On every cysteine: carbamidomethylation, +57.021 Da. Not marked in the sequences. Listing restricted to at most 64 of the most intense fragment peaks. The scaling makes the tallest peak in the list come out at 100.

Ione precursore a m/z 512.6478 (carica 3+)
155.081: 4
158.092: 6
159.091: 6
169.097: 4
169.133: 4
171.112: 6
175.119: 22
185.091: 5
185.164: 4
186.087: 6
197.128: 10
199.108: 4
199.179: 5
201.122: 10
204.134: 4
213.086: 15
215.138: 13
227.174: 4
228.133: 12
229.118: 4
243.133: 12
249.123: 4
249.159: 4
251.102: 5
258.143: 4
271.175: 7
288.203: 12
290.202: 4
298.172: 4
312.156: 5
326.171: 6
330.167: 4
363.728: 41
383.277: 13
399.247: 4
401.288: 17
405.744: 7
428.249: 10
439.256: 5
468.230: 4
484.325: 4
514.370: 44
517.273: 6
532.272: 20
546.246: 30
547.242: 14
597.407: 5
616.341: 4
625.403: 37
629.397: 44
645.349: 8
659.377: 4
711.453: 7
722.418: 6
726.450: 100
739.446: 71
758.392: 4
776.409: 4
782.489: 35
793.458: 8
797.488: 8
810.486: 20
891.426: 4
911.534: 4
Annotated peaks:
* 726.450 = y6+
* 739.446 = b6+
* 629.397 = y5+
* 514.370 = y4+
* 363.728 = y6++
* 625.403 = b5+
* 782.489 = a7+
* 175.119 = y1+
* 810.486 = b7+
* 401.288 = y3+
* 213.086 = int. PD
* 383.277 = b3+
* 215.138 = int. IE-CO
* 228.133 = int. LN
* 243.133 = int. IE
* 288.203 = y2+
* 201.122 = int. DI-CO
* 797.488 = y7+
* 793.458 = b7-NH3+
* 711.453 = a6+
* 405.744 = b7++
* 271.175 = y2-NH3+
* 158.092 = y1-NH3+
* 326.171 = int. PDI
* 186.087 = int. NA
* 722.418 = b6-NH3+
* 439.256 = int. PDII
* 185.091 = int. PD-CO
* 199.179 = int. LI-CO
* 597.407 = a5+
* 227.174 = int. LI
* 229.118 = int. DI
* 399.247 = y7++
* 911.534 = y8+
* 169.097 = int. AP
Peptide: RLIELNAPDIIIR
Chance of being right: 99%
Modifications: none
Protein: DNA-directed RNA polymerase subunit beta' (rpoC, O67763)
Position in protein: 412-424
Protein's organism: Aquifex aeolicus
Precursor neutral mass: 1534.922 Da

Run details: Derived from Aquifex aeolicus. Conditions of this sample: strain: VF5; material: cells; medium: SME mineral medium with thiosulfate under H2/CO2; time: late exponential phase; extract: total protein extract (5% SDS), S-Trap digestion. Digestion was done with trypsin. Setup: Q Exactive, HCD.